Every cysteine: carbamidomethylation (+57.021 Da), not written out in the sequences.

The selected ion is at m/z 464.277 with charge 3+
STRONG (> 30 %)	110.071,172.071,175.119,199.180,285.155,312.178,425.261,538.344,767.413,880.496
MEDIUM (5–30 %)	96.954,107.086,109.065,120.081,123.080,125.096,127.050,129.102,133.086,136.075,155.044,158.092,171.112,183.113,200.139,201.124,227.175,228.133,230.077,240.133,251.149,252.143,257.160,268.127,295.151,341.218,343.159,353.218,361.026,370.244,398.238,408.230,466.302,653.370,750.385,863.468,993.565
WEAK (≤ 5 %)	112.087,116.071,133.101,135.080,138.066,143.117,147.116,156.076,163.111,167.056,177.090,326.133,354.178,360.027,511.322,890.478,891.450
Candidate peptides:
  LLGNLLNDILHR, probability 0.99
Theoretical neutral mass: 1389.8092 Da; Intensity explained: 72%
Annotated peaks: imm. H = 110.071, imm. R-NH3 = 112.087, LG-CO internal = 143.117, y1-NH3 = 158.092, LG internal = 171.112, GN internal = 172.071, y1 = 175.119, a2 = 199.180, NL-CO internal = 200.139, b2 = 227.175, NL internal = 228.133, ND internal = 230.077, LH internal = 251.149, LGN internal = 285.155, y2-NH3 = 295.151, y2 = 312.178, NLL internal = 341.218, LND internal = 343.159, a4 = 370.244, b4 = 398.238, y3-NH3 = 408.230, y3 = 425.261, b5 = 511.322, y4 = 538.344, y5 = 653.370, y6-NH3 = 750.385, y6 = 767.413, y7-NH3 = 863.468, y7 = 880.496

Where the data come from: Digestion protease: trypsin. Fragmented using HCD.